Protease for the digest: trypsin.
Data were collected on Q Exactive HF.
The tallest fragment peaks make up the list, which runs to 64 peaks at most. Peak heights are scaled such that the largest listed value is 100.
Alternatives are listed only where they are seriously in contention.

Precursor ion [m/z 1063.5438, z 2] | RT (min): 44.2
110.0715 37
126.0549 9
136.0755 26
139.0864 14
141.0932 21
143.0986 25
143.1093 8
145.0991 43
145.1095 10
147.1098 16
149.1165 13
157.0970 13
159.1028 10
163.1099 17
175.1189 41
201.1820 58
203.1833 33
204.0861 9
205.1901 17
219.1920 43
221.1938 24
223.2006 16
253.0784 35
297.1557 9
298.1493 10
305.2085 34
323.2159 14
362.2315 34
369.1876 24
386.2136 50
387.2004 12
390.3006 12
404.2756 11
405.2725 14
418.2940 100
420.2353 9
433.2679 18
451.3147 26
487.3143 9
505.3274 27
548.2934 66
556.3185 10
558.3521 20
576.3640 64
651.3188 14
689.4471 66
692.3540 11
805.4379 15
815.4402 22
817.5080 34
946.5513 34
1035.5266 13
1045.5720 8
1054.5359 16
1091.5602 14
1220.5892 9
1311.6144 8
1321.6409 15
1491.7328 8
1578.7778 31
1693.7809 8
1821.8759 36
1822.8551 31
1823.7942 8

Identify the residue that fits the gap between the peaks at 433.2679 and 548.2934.
Gap: 115.0255 | Match: aspartate (D) | Residue mass: 115.0269

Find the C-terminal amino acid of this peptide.
Residue: arginine (R).

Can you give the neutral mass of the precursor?
Computed: 2125.073 Da. Method: (m/z − 1.00728) × 2.

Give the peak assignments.
y1 +R at 175.1189; y3 +PN at 386.2136; y5 +GI at 556.3185; y8 +SAT at 815.4402; y10 +FE at 1091.5602; y11 +E at 1220.5892; y12 +T at 1321.6409; y14 +GL at 1491.7328; y15 +S at 1578.7778; y16 +D at 1693.7809; b1 +[iTRAQ8plex]-G at 362.2315; b2 +A at 433.2679; b3 +D at 548.2934; b5 +SG at 692.3540; b6 +L at 805.4379; b8 +TE at 1035.5266; b10 +FE at 1311.6144; y3-NH3 at 369.1876; a2 at 405.2725; precursor-H2O++ at 1054.5359

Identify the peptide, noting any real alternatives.
[iTRAQ8plex]-GADSGLTEFESATGIPNR, almost certain

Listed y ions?
y1, y3, y5, y8, y10, y11, y12, y14, y15 and y16.

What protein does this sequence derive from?
Hemocyanin subunit L2 (C7M84_018733, A0A423SGU8), residues 213 to 230 (other genes whose proteins hold it: 11).

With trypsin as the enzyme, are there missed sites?
The peptide contains none.